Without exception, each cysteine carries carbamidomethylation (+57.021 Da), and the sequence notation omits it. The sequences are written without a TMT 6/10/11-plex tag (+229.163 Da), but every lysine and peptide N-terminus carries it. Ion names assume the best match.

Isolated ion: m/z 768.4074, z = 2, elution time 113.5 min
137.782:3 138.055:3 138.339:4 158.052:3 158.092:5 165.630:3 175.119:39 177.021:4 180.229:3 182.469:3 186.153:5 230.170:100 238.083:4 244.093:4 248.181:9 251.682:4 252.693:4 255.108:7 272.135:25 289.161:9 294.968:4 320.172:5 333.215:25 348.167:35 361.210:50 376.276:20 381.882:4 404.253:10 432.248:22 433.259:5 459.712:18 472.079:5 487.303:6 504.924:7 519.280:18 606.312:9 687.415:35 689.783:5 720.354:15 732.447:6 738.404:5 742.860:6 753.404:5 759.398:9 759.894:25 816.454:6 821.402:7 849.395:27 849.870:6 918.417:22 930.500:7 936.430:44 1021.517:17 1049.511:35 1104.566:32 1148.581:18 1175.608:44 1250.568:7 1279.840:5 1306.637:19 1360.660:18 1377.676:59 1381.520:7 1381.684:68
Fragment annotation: 175.119 y1 +R; 289.161 y2 +N; 487.303 y4 +VV; 687.415 y6 +SL; 816.454 y7 +E; 930.500 y8 +N; 1104.566 y10 +SS; 1175.608 y11 +A; 361.210 b1 +M; 432.248 b2 +A; 519.280 b3 +S; 606.312 b4 +S; 720.354 b5 +N; 849.395 b6 +E; 936.430 b7 +S; 1049.511 b8 +L; 1148.581 b9 +V; 158.092 y1-NH3; 272.135 y2-NH3; 918.417 b7-H2O; 333.215 a1; 404.253 a2; 821.402 a6; 1021.517 a8; 759.398 p-H2O^2; 759.894 p-NH3^2; 244.093 internal-NE; 230.170 whole tag
ID: MASSNESLVVNR, probability 99%
Modified residues: only the fixed ones
Precursor error: +1.7 ppm
Share of listed intensity explained: 64%
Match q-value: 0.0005
Source protein: Lamina-associated polypeptide 2, isoforms beta/gamma (TMPO, P42167)
Protein positions: 286-297
Species: Homo sapiens
Measured neutral mass: 1534.800 Da

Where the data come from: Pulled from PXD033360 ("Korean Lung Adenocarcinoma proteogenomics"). Sample origin: Homo sapiens. Recorded for this sample: material: lung tissue; clinical group: never-smoker lung adenocarcinoma without EGFR or ALK alteration; extract: tryptic peptides, high-pH reversed-phase fraction, global proteome; fraction: 11. Enzyme used for proteolysis: trypsin. Instrument used: Q Exactive. Fragmentation used: HCD.